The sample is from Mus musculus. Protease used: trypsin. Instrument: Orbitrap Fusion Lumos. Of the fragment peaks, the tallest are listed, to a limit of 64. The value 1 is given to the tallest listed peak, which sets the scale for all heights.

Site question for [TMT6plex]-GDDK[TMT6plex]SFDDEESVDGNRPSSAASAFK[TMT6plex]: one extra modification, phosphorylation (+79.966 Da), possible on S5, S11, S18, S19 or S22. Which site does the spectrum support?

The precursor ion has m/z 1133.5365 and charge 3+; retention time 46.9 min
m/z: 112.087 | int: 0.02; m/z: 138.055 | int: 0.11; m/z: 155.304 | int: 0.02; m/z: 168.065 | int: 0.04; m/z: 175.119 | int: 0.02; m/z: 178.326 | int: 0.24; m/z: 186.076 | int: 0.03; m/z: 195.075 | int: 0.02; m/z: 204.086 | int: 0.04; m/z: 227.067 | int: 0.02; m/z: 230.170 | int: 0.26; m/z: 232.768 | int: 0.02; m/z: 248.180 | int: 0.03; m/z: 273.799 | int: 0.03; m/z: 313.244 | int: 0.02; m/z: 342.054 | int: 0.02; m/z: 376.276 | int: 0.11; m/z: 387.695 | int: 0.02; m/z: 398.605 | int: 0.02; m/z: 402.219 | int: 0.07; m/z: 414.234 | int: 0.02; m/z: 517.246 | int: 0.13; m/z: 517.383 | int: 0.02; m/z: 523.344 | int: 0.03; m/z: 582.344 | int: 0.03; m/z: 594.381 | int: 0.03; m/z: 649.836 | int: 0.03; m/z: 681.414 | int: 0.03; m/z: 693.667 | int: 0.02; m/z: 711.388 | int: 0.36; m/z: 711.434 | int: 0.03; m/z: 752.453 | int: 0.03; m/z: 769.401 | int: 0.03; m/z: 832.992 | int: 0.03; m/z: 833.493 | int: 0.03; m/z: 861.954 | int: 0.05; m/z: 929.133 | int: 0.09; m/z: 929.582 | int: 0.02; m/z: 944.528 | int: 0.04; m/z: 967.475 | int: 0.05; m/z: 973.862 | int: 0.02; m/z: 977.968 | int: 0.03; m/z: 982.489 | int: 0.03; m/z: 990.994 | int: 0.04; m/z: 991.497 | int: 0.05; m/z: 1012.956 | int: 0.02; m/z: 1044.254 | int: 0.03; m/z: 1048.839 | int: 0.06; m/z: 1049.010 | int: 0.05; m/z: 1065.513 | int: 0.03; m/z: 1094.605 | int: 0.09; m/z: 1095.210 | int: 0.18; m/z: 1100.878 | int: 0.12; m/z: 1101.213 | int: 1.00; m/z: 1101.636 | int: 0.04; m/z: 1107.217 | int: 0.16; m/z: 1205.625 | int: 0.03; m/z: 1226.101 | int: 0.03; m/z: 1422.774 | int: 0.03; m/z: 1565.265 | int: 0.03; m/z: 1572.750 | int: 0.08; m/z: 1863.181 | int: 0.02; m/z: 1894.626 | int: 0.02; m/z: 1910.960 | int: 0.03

y15++ at 861.954 and y17++ at 990.994 will fit S5 but will not fit S11. What is seen for y12++ at 711.388, y15++ at 861.954 and y9 at 1094.605 fits S5 and does not fit S18. It is S5, and not S19, that fits y12++ at 711.388, y15++ at 861.954 and y9 at 1094.605. S5 is the modified position, so the peptide reads [TMT6plex]-GDDK[TMT6plex]S[Phospho]FDDEESVDGNRPSSAASAFK[TMT6plex].

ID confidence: 99%
What each peak is:
112.087,imm(R-NH3)
230.170,cleaved tag
376.276,y1
402.219,b2
517.246,b3
523.344,y2
594.381,y3
681.414,y4
711.388,y12++
752.453,y5
861.954,y15++
982.489,y17-NH3++
990.994,y17++
991.497,y17++ isotope
1094.605,y9
1100.878,p-H3PO4+++
1205.625,b7-H3PO4